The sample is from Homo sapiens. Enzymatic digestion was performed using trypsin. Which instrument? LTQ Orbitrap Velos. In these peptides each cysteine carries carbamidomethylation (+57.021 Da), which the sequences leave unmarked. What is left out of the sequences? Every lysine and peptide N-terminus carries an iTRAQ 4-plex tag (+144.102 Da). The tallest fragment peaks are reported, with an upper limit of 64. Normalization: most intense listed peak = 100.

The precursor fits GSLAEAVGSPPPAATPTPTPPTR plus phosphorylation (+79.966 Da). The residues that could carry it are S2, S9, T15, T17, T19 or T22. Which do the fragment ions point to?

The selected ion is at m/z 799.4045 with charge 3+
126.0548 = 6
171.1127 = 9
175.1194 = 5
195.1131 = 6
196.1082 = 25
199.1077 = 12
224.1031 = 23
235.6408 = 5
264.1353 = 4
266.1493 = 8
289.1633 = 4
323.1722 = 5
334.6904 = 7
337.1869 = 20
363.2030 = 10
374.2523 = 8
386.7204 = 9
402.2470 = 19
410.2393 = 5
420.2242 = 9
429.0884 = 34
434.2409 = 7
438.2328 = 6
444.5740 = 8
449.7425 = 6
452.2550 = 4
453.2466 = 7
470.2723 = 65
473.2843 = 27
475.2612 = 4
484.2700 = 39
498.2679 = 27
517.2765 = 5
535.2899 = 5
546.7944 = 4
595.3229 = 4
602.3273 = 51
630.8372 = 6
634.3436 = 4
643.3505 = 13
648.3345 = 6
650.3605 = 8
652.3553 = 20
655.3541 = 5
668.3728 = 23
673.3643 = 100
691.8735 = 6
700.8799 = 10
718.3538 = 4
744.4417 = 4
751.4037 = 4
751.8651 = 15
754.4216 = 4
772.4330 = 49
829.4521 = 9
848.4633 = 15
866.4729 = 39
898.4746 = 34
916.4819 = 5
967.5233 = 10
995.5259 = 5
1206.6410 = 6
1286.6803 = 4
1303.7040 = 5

y13++ at 652.3553, y14++ at 700.8799 and y9 at 967.5233: consistent with S9, not with T15. The modification must be on S9, not on S2, to fit b5 at 602.3273, b6 at 673.3643 and b7 at 772.4330. Modification at S9 explains y13++ at 652.3553, y14++ at 700.8799 and y8 at 866.4729; modification at T17 does not. The location is S9: GSLAEAVGS(ph)PPPAATPTPTPPTR.

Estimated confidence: 99%
Peak annotations: [(175.1194, "y1"), (470.2723, "y4"), (235.6408, "y4++"), (668.3728, "y6"), (334.6904, "y6++"), (866.4729, "y8"), (967.5233, "y9"), (1206.6410, "y12"), (1303.7040, "y13"), (652.3553, "y13++"), (700.8799, "y14++"), (289.1633, "b2"), (402.2470, "b3"), (473.2843, "b4"), (602.3273, "b5"), (673.3643, "b6"), (772.4330, "b7"), (829.4521, "b8"), (452.2550, "y4-H2O"), (453.2466, "y4-NH3"), (650.3605, "y6-H2O"), (751.4037, "y7-H2O"), (848.4633, "y8-H2O"), (475.2612, "y9-H2O++"), (1286.6803, "y13-NH3"), (643.3505, "y13-H2O++"), (691.8735, "y14-H2O++"), (655.3541, "b6-H2O"), (754.4216, "b7-H2O"), (898.4746, "b9-H3PO4"), (995.5259, "b10-H3PO4"), (374.2523, "a3"), (744.4417, "a7"), (171.1127, "int(AV)"), (195.1131, "int(PP)"), (199.1077, "int(TP)"), (266.1493, "int(PPA)"), (337.1869, "int(PPAA)"), (363.2030, "int(PPPA)"), (434.2409, "int(PPPAA)"), (438.2328, "int(PPAAT)"), (535.2899, "int(PPPAAT)")]